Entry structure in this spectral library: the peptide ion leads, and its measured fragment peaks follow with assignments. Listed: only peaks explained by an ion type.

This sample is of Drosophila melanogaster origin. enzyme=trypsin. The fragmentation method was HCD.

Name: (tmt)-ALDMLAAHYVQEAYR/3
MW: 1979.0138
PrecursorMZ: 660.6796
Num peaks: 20
110.07 100 imm(H)
136.08 29 imm(Y)
158.09 10 y1-NH3
175.12 39 y1
209.10 6 int AH
230.17 27 whole tag
240.10 17 int QE-H2O
258.11 6 int QE
301.13 5 int HY
409.22 6 y3
529.32 36 b3
666.32 10 y5
765.39 12 y6
773.45 22 b5
844.48 21 b6
915.52 14 b7
928.45 19 y7
929.46 20 y7 13C
1065.51 6 y8
1066.52 6 y8 13C
ID confidence: confident

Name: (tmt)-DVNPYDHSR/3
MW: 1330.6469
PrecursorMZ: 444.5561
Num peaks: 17
110.07 91 imm(H)
112.09 13 imm(R-NH3)
136.08 37 imm(Y)
158.09 17 y1-NH3
175.12 77 y1
225.10 14 int HS
230.17 83 whole tag
253.09 21 int DH
262.15 15 y2
345.20 86 b1
399.21 73 y3
416.27 29 a2
514.24 38 y4
530.31 15 a3
558.31 100 b3
677.30 27 y5
774.35 16 y6
ID confidence: confident